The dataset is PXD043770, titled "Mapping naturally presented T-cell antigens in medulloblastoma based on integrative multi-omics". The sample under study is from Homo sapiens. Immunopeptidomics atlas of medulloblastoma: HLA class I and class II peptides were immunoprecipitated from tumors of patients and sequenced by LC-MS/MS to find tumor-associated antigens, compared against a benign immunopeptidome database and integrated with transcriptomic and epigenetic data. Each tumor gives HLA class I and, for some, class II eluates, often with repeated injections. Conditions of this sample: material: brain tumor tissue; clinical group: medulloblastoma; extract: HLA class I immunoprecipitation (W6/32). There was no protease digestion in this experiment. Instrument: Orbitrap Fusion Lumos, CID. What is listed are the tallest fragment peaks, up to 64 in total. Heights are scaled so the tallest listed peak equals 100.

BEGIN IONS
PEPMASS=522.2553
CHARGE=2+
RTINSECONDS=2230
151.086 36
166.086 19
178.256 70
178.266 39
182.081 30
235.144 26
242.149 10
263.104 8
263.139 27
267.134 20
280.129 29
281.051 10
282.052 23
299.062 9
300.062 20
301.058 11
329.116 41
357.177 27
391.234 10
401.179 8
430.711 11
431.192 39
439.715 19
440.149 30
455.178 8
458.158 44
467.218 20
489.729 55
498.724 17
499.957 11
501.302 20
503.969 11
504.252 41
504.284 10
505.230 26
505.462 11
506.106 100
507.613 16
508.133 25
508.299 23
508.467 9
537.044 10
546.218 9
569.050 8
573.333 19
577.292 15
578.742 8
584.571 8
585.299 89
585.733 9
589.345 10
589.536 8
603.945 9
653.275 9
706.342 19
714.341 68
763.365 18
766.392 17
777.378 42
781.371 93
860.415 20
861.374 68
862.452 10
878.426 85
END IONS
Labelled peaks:
166.086  y1
235.144  a2
263.139  b2
267.134  y2
391.234  b3
430.711  b8-H2O(2+)
439.715  b8(2+)
467.218  y4
653.275  y6
706.342  b6
763.365  y7-H2O
777.378  b7
781.371  y7
860.415  b8-H2O
878.426  b8
Leading candidate: VYKGEEATF
Chance of being right: 99%
Molecular formula: C48H70N10O16; Theoretical neutral mass: 1042.4971 Da; Mass error: -1.0 ppm; Species: Homo sapiens; Stretches of unproven order: V1-Y2, G4-E5
Probably co-isolated: DERAIEM[+15.9949]Y, 2+, precursor 521.73. Ions: y1 182.081, y2 329.116, b3 401.179, y3 458.158, b5 585.299, b6 714.341, b7 861.374